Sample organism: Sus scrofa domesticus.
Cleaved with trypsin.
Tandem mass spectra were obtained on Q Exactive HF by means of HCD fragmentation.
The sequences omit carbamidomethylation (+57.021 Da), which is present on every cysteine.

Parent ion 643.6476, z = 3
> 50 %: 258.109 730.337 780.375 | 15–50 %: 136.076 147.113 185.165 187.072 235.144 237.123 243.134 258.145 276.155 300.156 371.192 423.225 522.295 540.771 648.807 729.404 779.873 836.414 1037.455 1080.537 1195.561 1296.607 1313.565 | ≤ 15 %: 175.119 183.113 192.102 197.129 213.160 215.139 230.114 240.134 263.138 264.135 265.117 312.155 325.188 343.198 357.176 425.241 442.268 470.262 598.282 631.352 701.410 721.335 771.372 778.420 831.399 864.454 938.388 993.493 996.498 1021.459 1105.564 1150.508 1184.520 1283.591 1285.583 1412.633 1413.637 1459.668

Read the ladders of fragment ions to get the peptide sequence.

Taking the precursor at m/z 643.6476 with its charge of 3+, we get a neutral mass of 1927.921 Da.

y ions, from the C-terminus, starting at water plus a proton (19.018):
y1 147.113: +128.095 = K
y2 276.155: +129.042 = E
y3 423.225: +147.070 = F
y4 522.295: +99.070 = V
y(n) 864.454: +342.159 = an unassigned stretch
y(n) 993.493: +129.039 = E
y(n) 1080.537: +87.044 = S
y(n) 1195.561: +115.024 = D
y(n) 1296.607: +101.046 = T
y(n) 1459.668: +163.061 = Y
MH+ - last y ion: 469.26 = an unassigned stretch

In the b series, reading runs from the N-terminus and begins at a proton (1.007):
b(n) 258.109: +257.102 = a gap that could be A + W, or C(+57.02) + P, or E + Q
b(n) 371.192: +113.083 = L/I
b(n) 470.262: +99.070 = V

Partial sequence: (257.102 Da)LVYTDSE(342.159 Da)VFEK. L = Leu or Ile.

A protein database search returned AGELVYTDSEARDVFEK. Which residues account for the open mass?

257.102: AGE, 257.101 by calculation
342.159: ARD, 342.165 by calculation
Total: 1927.916 Da calculated, 1927.921 Da from the precursor.

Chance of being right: 99%
Peak labels: 147.113: y1, 276.155: y2, 423.225: y3, 522.295: y4, 864.454: y7, 993.493: y8, 1080.537: y9, 540.771: y9^2, 1195.561: y10, 598.282: y10^2, 1296.607: y11, 648.807: y11^2, 1459.668: y12, 730.337: y12^2, 779.873: y13^2, 836.414: y14^2, 258.109: b3, 371.192: b4, 470.262: b5, 258.145: y2-H2O, 721.335: y12-H2O^2, 230.114: a3, 343.198: a4, 442.268: a5, 185.165: internal LV-CO, 187.072: internal GE, 213.160: internal LV, 215.139: internal EL-CO, 235.144: internal VY-CO, 237.123: internal YT-CO, 243.134: internal EL, 263.138: internal VY, 265.117: internal YT, 300.156: internal GEL, 136.076: immonium Y, 780.375: y13^2 iso1
Apparently also in the isolation window: GAYRPLAPPETFGLQSAR (3+, m/z 644.34): 175.119: y1, 631.352: y6, 729.404: b7, 778.420: y7, 1105.564: y10